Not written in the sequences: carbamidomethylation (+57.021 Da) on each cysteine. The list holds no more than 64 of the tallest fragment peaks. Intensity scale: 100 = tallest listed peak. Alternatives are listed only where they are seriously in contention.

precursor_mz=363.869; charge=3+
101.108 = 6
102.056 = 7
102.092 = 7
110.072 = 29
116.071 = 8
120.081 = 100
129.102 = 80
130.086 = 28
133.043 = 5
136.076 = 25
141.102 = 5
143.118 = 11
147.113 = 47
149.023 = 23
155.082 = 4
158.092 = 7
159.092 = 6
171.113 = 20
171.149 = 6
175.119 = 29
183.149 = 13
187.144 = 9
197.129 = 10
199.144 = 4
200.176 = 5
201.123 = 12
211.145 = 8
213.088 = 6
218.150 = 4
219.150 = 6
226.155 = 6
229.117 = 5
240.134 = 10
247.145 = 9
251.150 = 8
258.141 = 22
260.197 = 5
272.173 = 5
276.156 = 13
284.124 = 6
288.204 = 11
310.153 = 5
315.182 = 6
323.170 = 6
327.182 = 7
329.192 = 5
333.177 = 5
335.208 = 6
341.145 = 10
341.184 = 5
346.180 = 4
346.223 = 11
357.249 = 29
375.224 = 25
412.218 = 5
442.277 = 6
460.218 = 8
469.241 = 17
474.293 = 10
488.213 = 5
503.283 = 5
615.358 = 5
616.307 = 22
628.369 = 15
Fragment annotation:
a(1) 101.108
Imm-E 102.056
Imm-F 120.081
y(1)-18 129.102
y(1)-17 130.086
y(1) 147.113
b(2) 226.155
y(2) 276.156
PDA internal 284.124
b(3)-18 323.170
PDAG internal 341.145
b(3) 341.184
y(3) 375.224
b(4) 412.218
b(5) 469.241
y(4) 474.293
PDAGF internal 488.213
b(6) 616.307
Putative peptide: KPDAGFVVEK
Confidence in the match: 0.99
Other contenders: none in contention
Elemental formula: C50H80N12O15; Calculated mass: 1088.5866 Da; Matched intensity: 47%; Bond coverage: 8 of 9; Protein match: Large ribosomal subunit protein uL30m (mrpl33, Q1K8Y7); Position in protein: 73-82; Measured neutral mass: 1088.585 Da

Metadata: Derived from Neurospora crassa. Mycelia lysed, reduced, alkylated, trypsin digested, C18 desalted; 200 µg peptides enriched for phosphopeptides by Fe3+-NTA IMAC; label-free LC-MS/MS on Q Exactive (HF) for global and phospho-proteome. The sample: strain: FGSC 2489; genotype: wild type; medium: Vogel's salts, pre-grown on 2% sucrose; treatment: glucomannodextrins; dose: 2 mM; time: 2 minute. Enzymatic digestion was performed using trypsin.